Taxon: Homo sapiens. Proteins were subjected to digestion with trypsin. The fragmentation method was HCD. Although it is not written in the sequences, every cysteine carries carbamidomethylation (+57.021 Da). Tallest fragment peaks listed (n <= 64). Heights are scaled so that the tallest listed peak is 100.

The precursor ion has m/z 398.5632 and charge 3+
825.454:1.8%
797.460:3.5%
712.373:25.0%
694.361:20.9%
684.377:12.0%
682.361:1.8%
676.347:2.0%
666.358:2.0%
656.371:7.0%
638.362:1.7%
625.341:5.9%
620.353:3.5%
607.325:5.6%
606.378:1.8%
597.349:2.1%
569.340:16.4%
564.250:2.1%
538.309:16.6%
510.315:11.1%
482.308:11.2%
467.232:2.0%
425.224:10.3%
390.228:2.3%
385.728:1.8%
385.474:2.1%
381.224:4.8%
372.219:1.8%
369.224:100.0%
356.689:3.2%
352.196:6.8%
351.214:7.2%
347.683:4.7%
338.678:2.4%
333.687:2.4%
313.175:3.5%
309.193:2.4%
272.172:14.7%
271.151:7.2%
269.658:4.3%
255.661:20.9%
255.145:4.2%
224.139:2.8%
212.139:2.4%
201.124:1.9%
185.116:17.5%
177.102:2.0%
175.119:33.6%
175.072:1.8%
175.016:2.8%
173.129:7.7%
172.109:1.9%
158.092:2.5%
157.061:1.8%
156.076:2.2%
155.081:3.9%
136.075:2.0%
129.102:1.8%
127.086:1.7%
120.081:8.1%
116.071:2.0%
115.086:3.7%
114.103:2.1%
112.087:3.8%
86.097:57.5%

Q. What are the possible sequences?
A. GGRPGLSSLPPR (very strong, 99%)

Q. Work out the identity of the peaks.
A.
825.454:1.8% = b9
797.460:3.5% = a9
712.373:25.0% = b8
694.361:20.9% = b8-H2O
684.377:12.0% = a8
682.361:1.8% = unknown
676.347:2.0% = unknown
666.358:2.0% = unknown
656.371:7.0% = y6
638.362:1.7% = y6-H2O
625.341:5.9% = b7
620.353:3.5% = unknown
607.325:5.6% = b7-H2O
606.378:1.8% = unknown
597.349:2.1% = a7
569.340:16.4% = y5
564.250:2.1% = unknown
538.309:16.6% = b6
510.315:11.1% = a6
482.308:11.2% = y4
467.232:2.0% = unknown
425.224:10.3% = b5
390.228:2.3% = unknown
385.728:1.8% = unknown
385.474:2.1% = unknown
381.224:4.8% = unknown
372.219:1.8% = unknown
369.224:100.0% = y3
356.689:3.2% = b8++
352.196:6.8% = y3-NH3
351.214:7.2% = y3-H2O
347.683:4.7% = b8-H2O++
338.678:2.4% = unknown
333.687:2.4% = unknown
313.175:3.5% = b7++
309.193:2.4% = unknown
272.172:14.7% = y2
271.151:7.2% = b3
269.658:4.3% = b6++
255.661:20.9% = unknown
255.145:4.2% = y2-NH3
224.139:2.8% = unknown
212.139:2.4% = unknown
201.124:1.9% = int. LS
185.116:17.5% = y3++
177.102:2.0% = unknown
175.119:33.6% = y1
175.072:1.8% = int. SS
175.016:2.8% = unknown
173.129:7.7% = int. LS-CO
172.109:1.9% = unknown
158.092:2.5% = y1-NH3
157.061:1.8% = int. SS-H2O
156.076:2.2% = unknown
155.081:3.9% = int. PG
136.075:2.0% = unknown
129.102:1.8% = unknown
127.086:1.7% = int. PG-CO
120.081:8.1% = unknown
116.071:2.0% = unknown
115.086:3.7% = unknown
114.103:2.1% = unknown
112.087:3.8% = Imm-R-NH3
86.097:57.5% = Imm-L/I

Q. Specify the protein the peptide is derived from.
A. Ataxin-2-like protein (ATXN2L, Q8WWM7), residues 371 to 382.

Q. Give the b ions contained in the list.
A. b3, b5, b6, b7, b8 and b9.

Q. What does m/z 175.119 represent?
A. Ion: y1. m/z: 175.119. Corresponds to the last residue (R), charge 1+.

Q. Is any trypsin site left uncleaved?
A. The peptide contains none.